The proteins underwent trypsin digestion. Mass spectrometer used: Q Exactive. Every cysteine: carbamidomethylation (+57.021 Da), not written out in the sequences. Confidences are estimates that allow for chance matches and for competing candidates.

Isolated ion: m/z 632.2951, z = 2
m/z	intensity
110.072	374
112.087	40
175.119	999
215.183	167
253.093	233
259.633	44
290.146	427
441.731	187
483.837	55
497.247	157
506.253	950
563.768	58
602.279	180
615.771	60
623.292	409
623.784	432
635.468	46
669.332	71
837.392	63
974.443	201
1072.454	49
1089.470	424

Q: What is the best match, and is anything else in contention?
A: HDEGRHLEDR
ID confidence: 99%
Alternative assignments: nothing close

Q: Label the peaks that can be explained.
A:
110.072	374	immonium H
112.087	40	immonium R-NH3
175.119	999	y1
215.183	167	unassigned
253.093	233	b2
259.633	44	unassigned
290.146	427	y2
441.731	187	y7 2+
483.837	55	unassigned
497.247	157	y8-H2O 2+
506.253	950	y8 2+
563.768	58	y9 2+
602.279	180	unassigned
615.771	60	unassigned
623.292	409	precursor-H2O 2+
623.784	432	precursor-NH3 2+
635.468	46	unassigned
669.332	71	y5
837.392	63	unassigned
974.443	201	b8
1072.454	49	b9-NH3
1089.470	424	b9